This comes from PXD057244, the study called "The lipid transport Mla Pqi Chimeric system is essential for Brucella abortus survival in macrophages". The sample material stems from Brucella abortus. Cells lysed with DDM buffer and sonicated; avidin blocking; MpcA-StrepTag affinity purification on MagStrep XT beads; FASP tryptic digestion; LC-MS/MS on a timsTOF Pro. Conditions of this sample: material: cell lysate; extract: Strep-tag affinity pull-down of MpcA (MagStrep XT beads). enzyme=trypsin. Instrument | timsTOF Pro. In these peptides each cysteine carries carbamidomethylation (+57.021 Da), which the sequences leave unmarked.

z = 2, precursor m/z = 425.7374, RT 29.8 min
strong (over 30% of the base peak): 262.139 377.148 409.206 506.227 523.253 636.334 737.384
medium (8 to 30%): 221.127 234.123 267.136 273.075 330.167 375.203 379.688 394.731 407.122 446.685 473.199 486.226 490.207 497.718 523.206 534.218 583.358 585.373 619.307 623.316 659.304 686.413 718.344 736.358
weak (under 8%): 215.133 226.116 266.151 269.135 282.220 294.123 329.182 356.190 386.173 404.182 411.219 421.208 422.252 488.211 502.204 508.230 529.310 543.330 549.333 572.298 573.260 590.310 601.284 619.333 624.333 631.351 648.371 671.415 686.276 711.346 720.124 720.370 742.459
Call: LTINFDK
Match confidence: very high, 99%
Competing matches: none
PTMs: none | Formula: C39H63N9O12 | Precursor error: +0.7 ppm | Explained intensity: 50% | Protein: DNA 3'-5' helicase (BruAb1_1408, Q57C96) | Location: 838-844 | Taxon: Brucella abortus | Neutral mass: 849.460 Da | Stretches of unproven order: D6-K7
Annotated peaks: 262.139 -> y2, 409.206 -> y3, 523.253 -> y4, 636.334 -> y5, 737.384 -> y6, 506.227 -> y4-NH3, 619.307 -> y5-NH3, 329.182 -> internal-TIN, 375.203 -> internal-INF, 377.148 -> internal-NFD